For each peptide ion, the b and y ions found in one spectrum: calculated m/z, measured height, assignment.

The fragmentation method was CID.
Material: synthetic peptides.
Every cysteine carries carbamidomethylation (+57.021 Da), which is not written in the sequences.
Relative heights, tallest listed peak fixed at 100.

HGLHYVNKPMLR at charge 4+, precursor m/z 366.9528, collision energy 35
144.605|1 = y2 2+
149.082|1 = b4 3+
175.119|7 = y1
195.088|10 = b2
203.436|1 = b5 3+
210.125|3 = y3 2+
215.469|2 = y5 3+
223.119|51 = b4 2+
236.459|4 = b6 3+
253.483|2 = y6 3+
258.652|71 = y4 2+
274.473|1 = b7 3+
286.506|1 = y7 3+
288.203|18 = y2
304.651|27 = b5 2+
308.172|22 = b3
317.172|2 = b8 3+
322.699|5 = y5 2+
340.860|44 = y8 3+
354.185|14 = b6 2+
379.721|41 = y6 2+
386.546|10 = y9 3+
393.203|3 = b10 3+
411.206|20 = b7 2+
419.243|32 = y3
424.241|2 = y10 3+
429.255|68 = y7 2+
443.248|28 = y11 3+
445.231|59 = b4
475.254|16 = b8 2+
510.787|100 = y8 2+
516.296|71 = y4
523.780|1 = b9 2+
579.316|2 = y9 2+
589.300|1 = b10 2+
608.294|7 = b5
644.391|5 = y5
664.369|1 = y11 2+
707.362|5 = b6
758.434|7 = y6
821.405|4 = b7
857.503|1 = y7

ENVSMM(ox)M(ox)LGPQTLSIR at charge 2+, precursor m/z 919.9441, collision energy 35
288.203|12 = y2
343.161|2 = b3
375.235|34 = y3
430.193|3 = b4
488.319|15 = y4
561.234|5 = b5
566.313|3 = y10 2+
589.367|22 = y5
705.351|18 = y12 2+
708.269|5 = b6
717.425|5 = y6
748.867|19 = y13 2+
798.401|24 = y14 2+
814.478|49 = y7
855.305|17 = b7
855.423|17 = y15 2+
871.500|100 = y8
968.389|20 = b8
984.584|40 = y9
1025.410|13 = b9
1131.619|19 = y10
1250.521|9 = b11
1278.654|15 = y11
1351.569|6 = b12
1409.695|8 = y12
1464.653|16 = b13
1496.727|12 = y13
1551.685|22 = b14
1595.795|2 = y14
1664.769|40 = b15
1709.838|1 = y15

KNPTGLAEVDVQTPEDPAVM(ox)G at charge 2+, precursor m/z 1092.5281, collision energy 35
322.143|2 = y3
340.198|1 = b3
393.180|2 = y4
441.246|2 = b4
490.233|48 = y5
498.267|2 = b5
513.267|2 = b10 2+
605.260|7 = y6
611.351|9 = b6
677.354|2 = b13 2+
682.388|10 = b7
734.303|2 = y7
790.402|3 = b15 2+
811.431|13 = b8
831.355|100 = y8
847.915|5 = b16 2+
896.442|2 = b17 2+
910.499|39 = b9
932.403|50 = y9
981.494|25 = b19 2+
1025.526|28 = b10
1055.012|31 = b20 2+
1060.462|56 = y10
1124.595|33 = b11
1159.530|11 = y11
1252.653|47 = b12
1274.557|21 = y12
1353.701|97 = b13
1373.625|8 = y13
1450.754|2 = b14
1502.668|5 = y14
1573.705|4 = y15
1579.796|14 = b15
1686.789|1 = y16
1694.823|62 = b16
1743.811|3 = y17
1791.876|1 = b17
1844.858|1 = y18
1862.913|5 = b18
1941.911|7 = y19
1961.981|5 = b19

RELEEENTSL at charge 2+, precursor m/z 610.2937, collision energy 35
219.134|39 = y2
286.151|2 = b2
320.182|12 = y3
329.164|1 = b5 2+
399.235|9 = b3
434.225|12 = y4
450.707|4 = b7 2+
501.230|72 = b8 2+
528.278|28 = b4
544.746|100 = b9 2+
563.267|12 = y5
657.320|29 = b5
692.310|13 = y6
786.363|32 = b6
821.352|7 = y7
900.406|34 = b7
934.436|3 = y8
1001.453|94 = b8
1088.485|19 = b9

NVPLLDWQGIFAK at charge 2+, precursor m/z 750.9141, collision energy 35
214.119|1 = b2
218.150|1 = y2
311.171|1 = b3
332.195|1 = y6 2+
365.218|2 = y3
424.255|1 = b4
425.235|1 = y7 2+
478.302|1 = y4
535.324|2 = y5
537.340|2 = b5
539.290|1 = y9 2+
595.832|1 = y10 2+
644.358|100 = y11 2+
652.366|1 = b6
663.382|1 = y6
693.893|1 = y12 2+
838.446|1 = b7
849.462|3 = y7
964.489|4 = y8
966.504|1 = b8
1023.526|1 = b9
1077.573|2 = y9
1136.610|2 = b10
1190.657|1 = y10
1283.678|1 = b11
1287.710|10 = y11
1354.715|1 = b12
1386.778|1 = y12

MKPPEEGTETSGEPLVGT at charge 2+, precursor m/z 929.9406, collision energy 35
260.143|1 = b2
276.155|1 = y3
357.195|1 = b3
389.239|1 = y4
454.248|1 = b4
486.292|36 = y5
500.226|1 = b9 2+
583.291|8 = b5
594.266|1 = b11 2+
615.335|2 = y6
622.777|1 = b12 2+
672.356|2 = y7
687.298|2 = b13 2+
712.333|33 = b6
735.824|4 = b14 2+
759.388|5 = y8
769.355|4 = b7
792.367|23 = b15 2+
841.901|100 = b16 2+
860.436|7 = y9
864.420|1 = y17 2+
870.403|19 = b8
870.411|19 = b17 2+
989.479|3 = y10
999.445|11 = b9
1090.526|1 = y11
1100.493|12 = b10
1147.548|4 = y12
1187.525|10 = b11
1244.546|4 = b12
1276.590|4 = y13
1373.589|95 = b13
1405.633|4 = y14
1470.642|1 = b14
1502.686|1 = y15
1583.726|10 = b15
1599.738|60 = y16
1682.794|3 = b16
1727.833|1 = y17
1739.816|1 = b17

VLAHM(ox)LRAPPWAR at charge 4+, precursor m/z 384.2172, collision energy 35
123.582|1 = y2 2+
175.119|1 = y1
211.132|1 = b4 2+
213.160|6 = b2
246.156|20 = y2
265.148|1 = y4 2+
279.830|1 = b7 3+
284.197|2 = b3
285.165|1 = y7 3+
303.509|4 = b8 3+
335.860|12 = b9 3+
341.191|1 = b6 2+
349.193|1 = y6 2+
368.211|9 = b10 3+
371.871|2 = y9 3+
417.557|4 = y10 3+
419.242|1 = b7 2+
421.256|14 = b4
427.243|1 = y7 2+
430.238|18 = b11 3+
432.235|14 = y3
441.236|100 = y11 3+
453.917|1 = b12 3+
454.760|15 = b8 2+
478.931|71 = y12 3+
483.785|3 = y8 2+
503.287|11 = b9 2+
529.288|2 = y4
551.813|9 = b10 2+
557.303|3 = y9 2+
568.291|1 = b5
625.832|1 = y10 2+
626.341|1 = y5
644.853|1 = b11 2+
661.351|1 = y11 2+
681.375|1 = b6
697.378|1 = y6
908.513|1 = b8

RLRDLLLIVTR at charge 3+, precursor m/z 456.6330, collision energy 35
175.119|46 = y1
188.121|1 = y3 2+
213.650|13 = b3 2+
270.192|7 = b2
271.164|100 = b4 2+
276.167|9 = y2
301.205|5 = y5 2+
327.706|13 = b5 2+
375.235|29 = y3
384.248|22 = b6 2+
414.289|11 = y7 2+
426.294|25 = b3
488.319|33 = y4
497.332|36 = b8 2+
541.320|6 = b4
546.866|29 = b9 2+
597.390|30 = b10 2+
601.403|26 = y5
606.395|16 = y10 2+
714.487|4 = y6
767.489|1 = b6
827.571|28 = y7
880.573|1 = b7
942.598|1 = y8
993.657|1 = b8

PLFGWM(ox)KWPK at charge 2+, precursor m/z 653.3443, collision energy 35
211.144|11 = b2
244.166|27 = y2
353.191|1 = y5 2+
358.213|8 = b3
415.234|4 = b4
430.245|24 = y3
438.725|2 = b7 2+
446.231|4 = y6 2+
474.742|3 = y7 2+
531.765|5 = b8 2+
548.276|100 = y8 2+
558.340|9 = y4
580.292|11 = b9 2+
601.313|9 = b5
604.818|16 = y9 2+
705.375|14 = y5
748.349|5 = b6
876.444|25 = b7
891.455|11 = y6
948.476|33 = y7
1062.523|55 = b8
1095.544|43 = y8
1159.576|3 = b9
1208.629|2 = y9

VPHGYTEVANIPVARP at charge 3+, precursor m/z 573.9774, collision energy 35
167.597|1 = b3 2+
196.108|1 = b4 2+
197.128|1 = b2
270.169|20 = y5 2+
272.172|2 = y2
326.711|1 = y6 2+
328.164|1 = b6 2+
334.187|1 = b3
343.209|4 = y3
383.732|1 = y7 2+
391.209|1 = b4
392.685|1 = b7 2+
419.251|1 = y8 2+
442.219|7 = b8 2+
442.277|7 = y4
468.785|3 = y9 2+
477.738|4 = b9 2+
533.306|4 = y10 2+
534.759|26 = b10 2+
539.330|100 = y5
554.272|2 = b5
591.301|34 = b11 2+
639.828|1 = b12 2+
652.414|4 = y6
655.320|1 = b6
665.362|1 = y12 2+
689.362|3 = b13 2+
724.880|4 = b14 2+
762.402|1 = y14 2+
766.457|4 = y7
784.362|2 = b7
802.931|21 = b15 2+
837.494|1 = y8
883.431|2 = b8
936.562|1 = y9
954.468|3 = b9
1065.605|1 = y10
1068.511|6 = b10
1166.653|1 = y11
1181.595|7 = b11